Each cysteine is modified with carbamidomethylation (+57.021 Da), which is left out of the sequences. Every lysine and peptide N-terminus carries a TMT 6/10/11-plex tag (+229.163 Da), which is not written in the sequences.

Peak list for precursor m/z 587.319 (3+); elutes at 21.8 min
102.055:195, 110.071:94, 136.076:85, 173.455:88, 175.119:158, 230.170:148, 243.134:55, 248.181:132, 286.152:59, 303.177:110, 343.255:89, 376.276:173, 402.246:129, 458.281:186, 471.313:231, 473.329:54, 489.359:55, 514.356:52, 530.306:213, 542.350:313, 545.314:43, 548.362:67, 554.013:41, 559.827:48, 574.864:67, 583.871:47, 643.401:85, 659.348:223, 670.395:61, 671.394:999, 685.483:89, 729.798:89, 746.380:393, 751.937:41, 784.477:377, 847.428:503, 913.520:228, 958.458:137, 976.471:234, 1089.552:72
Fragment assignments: 175.119 (y1 +R); 303.177 (y2 +Q); 402.246 (y3 +V); 530.306 (y4 +Q); 659.348 (y5 +E); 746.380 (y6 +S); 847.428 (y7 +T); 976.471 (y8 +E); 1089.552 (y9 +L); 343.255 (b1 +L); 471.313 (b2 +Q); 542.350 (b3 +A); 671.394 (b4 +E); 784.477 (b5 +L); 913.520 (b6 +E); 286.152 (y2-NH3); 958.458 (y8-H2O); 514.356 (a3); 643.401 (a4); 243.134 (internal EL); 102.055 (Imm-E); 230.170 (intact tag)
Peptide matches:
- LQAELETSEQVQR - 99%
Formula: C71[13C]4H127N20[15N]O27 | Bond coverage: 12 of 12 | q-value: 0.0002 | Residues whose order the peaks leave open: none

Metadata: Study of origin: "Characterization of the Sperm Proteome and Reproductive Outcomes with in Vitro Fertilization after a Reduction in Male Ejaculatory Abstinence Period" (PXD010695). Source organism: Homo sapiens. Sample conditions: material: sperm from semen; clinical group: normal. enzyme=trypsin. The instrument was Orbitrap Fusion, and the fragmentation method was HCD.